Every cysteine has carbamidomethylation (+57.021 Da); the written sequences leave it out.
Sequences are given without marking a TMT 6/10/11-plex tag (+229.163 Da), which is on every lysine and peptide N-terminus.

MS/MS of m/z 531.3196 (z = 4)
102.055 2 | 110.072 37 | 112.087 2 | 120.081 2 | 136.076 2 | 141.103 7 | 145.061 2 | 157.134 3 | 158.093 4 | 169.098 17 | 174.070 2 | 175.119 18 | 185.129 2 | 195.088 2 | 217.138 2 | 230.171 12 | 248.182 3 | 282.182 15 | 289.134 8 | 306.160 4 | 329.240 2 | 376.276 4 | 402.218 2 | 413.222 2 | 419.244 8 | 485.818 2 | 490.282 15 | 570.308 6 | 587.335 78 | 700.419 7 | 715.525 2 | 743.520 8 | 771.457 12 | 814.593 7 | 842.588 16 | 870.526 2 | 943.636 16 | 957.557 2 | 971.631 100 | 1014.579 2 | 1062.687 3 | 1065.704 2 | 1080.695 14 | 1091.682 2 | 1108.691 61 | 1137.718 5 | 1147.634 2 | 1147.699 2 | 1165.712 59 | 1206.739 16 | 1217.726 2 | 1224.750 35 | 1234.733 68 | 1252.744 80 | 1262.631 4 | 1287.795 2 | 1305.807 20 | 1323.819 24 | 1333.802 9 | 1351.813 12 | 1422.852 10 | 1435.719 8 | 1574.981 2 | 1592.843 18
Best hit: VGKVEHGSVALPAIMR
Posterior probability: 99%
Elemental formula: C89[13C]8H166N24[15N]2O24S | Calculated monoisotopic mass: 2121.2498 Da | Taxon: Homo sapiens | Observed mass: 2121.249 Da
Assigned peaks:
| m/z | ion |
|---|---|
| 102.06 | E immonium |
| 110.07 | H immonium |
| 112.09 | R-NH3 immonium |
| 141.10 | int. PA-CO |
| 145.06 | int. GS |
| 157.13 | int. AL-CO |
| 158.09 | y1-NH3 |
| 169.10 | int. PA |
| 175.12 | y1 |
| 185.13 | int. AL |
| 195.09 | int. HG |
| 230.17 | whole tag |
| 282.18 | int. ALP |
| 289.13 | y2-NH3 |
| 306.16 | y2 |
| 329.24 | b1 |
| 402.22 | y3-NH3 |
| 413.22 | int. PAIM |
| 419.24 | y3 |
| 490.28 | y4 |
| 570.31 | y5-NH3 |
| 587.34 | y5 |
| 700.42 | y6 |
| 715.53 | a3 |
| 743.52 | b3 |
| 771.46 | y7 |
| 814.59 | a4 |
| 842.59 | b4 |
| 870.53 | y8 |
| 943.64 | a5 |
| 957.56 | y9 |
| 971.63 | b5 |
| 1014.58 | y10 |
| 1080.70 | a6 |
| 1108.69 | b6 |
| 1137.72 | a7 |
| 1147.70 | b7-H2O |
| 1165.71 | b7 |
| 1224.75 | a8 |
| 1234.73 | b8-H2O |
| 1252.74 | b8 |
| 1323.82 | a9 |
| 1333.80 | b9-H2O |
| 1351.81 | b9 |
| 1422.85 | b10 |

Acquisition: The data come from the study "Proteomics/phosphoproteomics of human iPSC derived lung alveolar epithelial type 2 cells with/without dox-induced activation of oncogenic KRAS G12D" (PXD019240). The biological material was derived from Homo sapiens. Sample conditions: strain: iPSC line with NKX2-1 GFP and SFTPC tdTomato reporters; material: iPSC-derived alveolar epithelial type 2 cells; genotype: doxycycline-inducible KRAS G12D in AAVS1; extract: whole proteome; tmt mix: doxycycline vs vehicle. The digestion used trypsin. Tandem mass spectra were obtained on Q Exactive HF-X. Fragment peaks have been charge-reduced to 1+ wherever their charge could be determined.